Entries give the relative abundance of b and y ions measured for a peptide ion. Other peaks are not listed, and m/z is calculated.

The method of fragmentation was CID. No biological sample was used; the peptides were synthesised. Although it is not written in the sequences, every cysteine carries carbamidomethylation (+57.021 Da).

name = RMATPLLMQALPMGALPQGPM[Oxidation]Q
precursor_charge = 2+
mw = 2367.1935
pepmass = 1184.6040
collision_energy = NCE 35
"peak_mz","Height","Annotation"
"359.186","2","b3"
"391.165","26","y3"
"448.186","60","y4"
"460.234","29","b4"
"557.286","2","b5"
"576.245","7","y5"
"670.370","26","b6"
"673.297","631","y6"
"727.888","1","b13++"
"756.398","9","b14++"
"783.455","58","b7"
"786.381","106","y7"
"848.459","3","b16++"
"857.419","7","y8"
"896.985","2","b17++"
"914.440","115","y9"
"914.495","115","b8"
"961.015","5","b18++"
"989.525","7","b19++"
"1038.052","2","b20++"
"1042.554","79","b9"
"1045.480","9","y10"
"1111.569","62","b21++"
"1113.591","137","b10"
"1142.533","797","y11"
"1226.675","1000","b11"
"1255.617","84","y12"
"1323.728","8","b12"
"1326.654","31","y13"
"1454.713","108","y14"
"1454.768","108","b13"
"1511.790","21","b14"
"1582.827","128","b15"
"1585.754","36","y15"
"1695.911","643","b16"
"1698.838","32","y16"
"1792.964","8","b17"
"1811.922","1","y17"
"1908.974","28","y18"
"1921.022","65","b18"
"1978.043","34","b19"
//

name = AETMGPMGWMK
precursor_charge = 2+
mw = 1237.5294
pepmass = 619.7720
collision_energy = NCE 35
"peak_mz","Height","Annotation"
"201.087","109","b2"
"278.153","116","y2"
"302.135","207","b3"
"326.651","8","y5++"
"375.177","4","y6++"
"403.688","16","y7++"
"433.175","78","b4"
"464.233","49","y3"
"469.208","22","y8++"
"490.197","150","b5"
"519.732","962","y9++"
"521.254","176","y4"
"584.253","53","y10++"
"587.249","53","b6"
"652.295","20","y5"
"718.290","61","b7"
"749.347","465","y6"
"775.311","31","b8"
"806.369","1000","y7"
"937.409","351","y8"
"961.391","174","b9"
"1038.457","504","y9"
"1092.431","126","b10"
"1167.500","3","y10"
//

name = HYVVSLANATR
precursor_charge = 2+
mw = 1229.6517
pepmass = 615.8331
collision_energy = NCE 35
"peak_mz","Height","Annotation"
"175.119","2","y1"
"276.167","13","y2"
"301.130","479","b2"
"323.188","1","y6++"
"347.204","11","y3"
"350.195","1","b6++"
"400.198","139","b3"
"416.238","9","y8++"
"461.247","53","y4"
"478.253","2","b9++"
"499.266","134","b4"
"528.777","5","b10++"
"532.284","119","y5"
"547.304","10","y10++"
"586.298","31","b5"
"645.368","80","y6"
"699.382","41","b6"
"732.400","362","y7"
"770.420","33","b7"
"831.468","569","y8"
"884.462","12","b8"
"930.537","1000","y9"
"955.500","14","b9"
"1056.547","11","b10"
"1093.600","242","y10"
//

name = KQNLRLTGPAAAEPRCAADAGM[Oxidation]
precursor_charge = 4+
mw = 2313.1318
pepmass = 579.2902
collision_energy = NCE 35
"peak_mz","Height","Annotation"
"166.053","30","y1"
"186.106","1","b3++"
"214.134","1","b5+++"
"223.075","84","y2"
"251.829","1","b6+++"
"257.161","2","b2"
"294.112","38","y3"
"320.698","1","b5++"
"336.870","2","b9+++"
"377.240","2","b6++"
"384.228","2","b11+++"
"407.907","14","b12+++"
"409.139","37","y4"
"427.764","4","b7++"
"434.176","1","y8++"
"450.921","26","b13+++"
"456.275","2","b8++"
"480.176","14","y5"
"482.702","68","y9++"
"504.801","9","b9++"
"535.306","32","b15+++"
"540.320","13","b10++"
"547.224","21","y10++"
"551.213","10","y6"
"588.649","14","b16+++"
"610.958","2","y18+++"
"611.357","41","b12++"
"612.328","116","b17+++"
"618.261","2","y12++"
"640.389","2","b5"
"648.652","3","y19+++"
"674.350","620","b19+++"
"675.878","212","b13++"
"698.029","1000","b20+++"
"702.306","12","y14++"
"711.244","408","y7"
"729.353","6","y21+++"
"730.816","3","y15++"
"753.473","1","b6"
"781.340","4","y16++"
"802.455","5","b15++"
"837.882","2","y17++"
"854.521","2","b7"
"867.345","2","y8"
"882.470","3","b16++"
"911.542","2","b8"
"917.989","4","b17++"
"953.507","1","b18++"
"964.398","20","y9"
"972.475","1","y19++"
"1008.595","1","b9"
"1011.021","24","b19++"
"1029.496","5","y20++"
"1046.539","1","b20++"
"1093.440","1","y10"
"1093.526","1","y21++"
"1150.669","2","b11"
"1164.477","1","y11"
"1221.706","1","b12"
//

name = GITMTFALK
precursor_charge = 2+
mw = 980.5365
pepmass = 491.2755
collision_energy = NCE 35
"peak_mz","Height","Annotation"
"147.113","17","y1"
"171.113","185","b2"
"260.197","40","y2"
"272.160","111","b3"
"331.234","36","y3"
"403.201","41","b4"
"406.223","506","y7++"
"462.765","40","y8++"
"478.302","113","y4"
"504.249","46","b5"
"579.350","188","y5"
"651.317","30","b6"
"710.391","238","y6"
"722.354","34","b7"
"811.438","1000","y7"
"835.438","107","b8"
//

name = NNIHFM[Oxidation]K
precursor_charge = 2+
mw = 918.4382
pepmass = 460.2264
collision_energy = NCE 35
"peak_mz","Height","Annotation"
"147.113","49","y1"
"229.093","480","b2"
"240.122","1","b4++"
"289.641","7","y4++"
"294.148","159","y2"
"313.656","10","b5++"
"342.177","477","b3"
"346.183","80","y5++"
"387.174","25","b6++"
"403.205","557","y6++"
"441.217","531","y3"
"479.236","304","b4"
"578.276","1000","y4"
"626.305","156","b5"
"691.360","612","y5"
"773.340","220","b6"
"805.403","25","y6"
//

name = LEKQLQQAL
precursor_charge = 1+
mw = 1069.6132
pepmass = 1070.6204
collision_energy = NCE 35
"peak_mz","Height","Annotation"
"331.198","7","y3"
"371.229","35","b3"
"459.256","26","y4"
"499.287","186","b4"
"572.340","52","y5"
"612.372","233","b5"
"700.399","72","y6"
"740.430","370","b6"
"828.494","532","y7"
"868.489","574","b7"
"939.526","1000","b8"
"957.536","75","y8"
//

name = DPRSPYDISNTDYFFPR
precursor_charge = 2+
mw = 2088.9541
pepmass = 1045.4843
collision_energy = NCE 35
"peak_mz","Height","Annotation"
"369.188","1","b3"
"419.240","1","y3"
"456.220","1","b4"
"516.243","1","b9++"
"530.248","1","y8++"
"566.309","1","y4"
"573.265","1","b10++"
"630.306","1","y10++"
"681.302","1","b12++"
"716.336","22","b6"
"729.372","24","y5"
"769.352","1","y12++"
"831.363","5","b7"
"836.368","1","b14++"
"844.399","1","y6"
"861.394","1","y14++"
"939.444","5","y15++"
"944.447","1","b8"
"945.446","1","y7"
"958.429","1","b16++"
"987.971","1000","y16++"
"1031.479","1","b9"
"1059.489","1","y8"
"1146.521","1","y9"
"1246.570","15","b11"
"1259.605","26","y10"
"1361.597","7","b12"
"1374.632","1","y11"
"1524.660","1","b13"
"1537.696","1","y12"
"1634.749","1","y13"
"1671.729","1","b14"
"1721.781","1","y14"
"1818.797","1","b15"
"1877.882","1","y15"
"1915.850","1","b16"
//